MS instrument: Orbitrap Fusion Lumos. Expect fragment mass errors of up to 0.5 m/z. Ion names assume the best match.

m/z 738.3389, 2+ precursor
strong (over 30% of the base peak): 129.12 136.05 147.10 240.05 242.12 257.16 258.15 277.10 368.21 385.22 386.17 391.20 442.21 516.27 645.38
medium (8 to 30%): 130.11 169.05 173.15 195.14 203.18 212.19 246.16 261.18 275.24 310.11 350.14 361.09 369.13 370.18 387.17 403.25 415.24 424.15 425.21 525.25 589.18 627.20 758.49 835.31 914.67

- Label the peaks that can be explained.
  129.12  y1-H2O+
147.10  y1+
212.19  a2+
240.05  b2+
257.16  y2-H2O+
258.15  y2-NH3+
275.24  y2+
310.11  b3-NH3+
385.22  y3-H2O+
386.17  y3-NH3+
387.17  y3-NH3+ isotope
403.25  y3+
424.15  b4-H2O+
425.21  b4-NH3+
442.21  b4+
516.27  y4+
589.18  b5+
645.38  y5+
758.49  y6+

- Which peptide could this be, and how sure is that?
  {"(pyro)-QQSDM(ox)ELEIQQK": "near certain"}

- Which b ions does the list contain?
  b2, b4 and b5.